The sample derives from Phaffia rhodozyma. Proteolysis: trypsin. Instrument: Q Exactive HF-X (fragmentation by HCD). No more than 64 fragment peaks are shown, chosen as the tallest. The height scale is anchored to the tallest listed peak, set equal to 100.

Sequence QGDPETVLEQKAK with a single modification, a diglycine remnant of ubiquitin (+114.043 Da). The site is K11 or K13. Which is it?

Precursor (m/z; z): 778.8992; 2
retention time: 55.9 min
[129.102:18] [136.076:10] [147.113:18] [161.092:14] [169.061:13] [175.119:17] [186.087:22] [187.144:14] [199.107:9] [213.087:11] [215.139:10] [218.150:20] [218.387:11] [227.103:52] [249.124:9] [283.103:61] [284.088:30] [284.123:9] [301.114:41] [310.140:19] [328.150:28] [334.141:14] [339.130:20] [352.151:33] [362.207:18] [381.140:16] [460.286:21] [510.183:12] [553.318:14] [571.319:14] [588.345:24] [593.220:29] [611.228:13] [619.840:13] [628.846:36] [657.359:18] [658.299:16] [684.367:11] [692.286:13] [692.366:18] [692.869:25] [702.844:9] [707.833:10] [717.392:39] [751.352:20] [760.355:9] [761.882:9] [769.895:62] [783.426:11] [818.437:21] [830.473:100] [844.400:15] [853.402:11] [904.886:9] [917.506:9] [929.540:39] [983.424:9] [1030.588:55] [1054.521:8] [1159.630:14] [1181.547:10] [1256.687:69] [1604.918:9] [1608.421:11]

Site: K11. Peptide: QGDPETVLEQK(gg)AK. The assignment to K11 agrees with y1 at 147.113 and y2 at 218.150, while the assignment to K13 does not.

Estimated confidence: confident, 99%
Assigned peaks: {"147.113": "y1", "218.150": "y2", "460.286": "y3", "588.345": "y4", "717.392": "y5", "830.473": "y6", "929.540": "y7", "1030.588": "y8", "1159.630": "y9", "1256.687": "y10", "628.846": "y10^2", "186.087": "b2", "301.114": "b3", "129.102": "y1-H2O", "571.319": "y4-NH3", "619.840": "y10-H2O^2", "169.061": "b2-NH3", "283.103": "b3-H2O", "284.088": "b3-NH3", "381.140": "b4-NH3", "510.183": "b5-NH3", "611.228": "b6-NH3", "769.895": "precursor-H2O^2", "199.107": "int(PE-CO)", "213.087": "int(DP)", "227.103": "int(PE)", "310.140": "int(PET-H2O)", "328.150": "int(PET)"}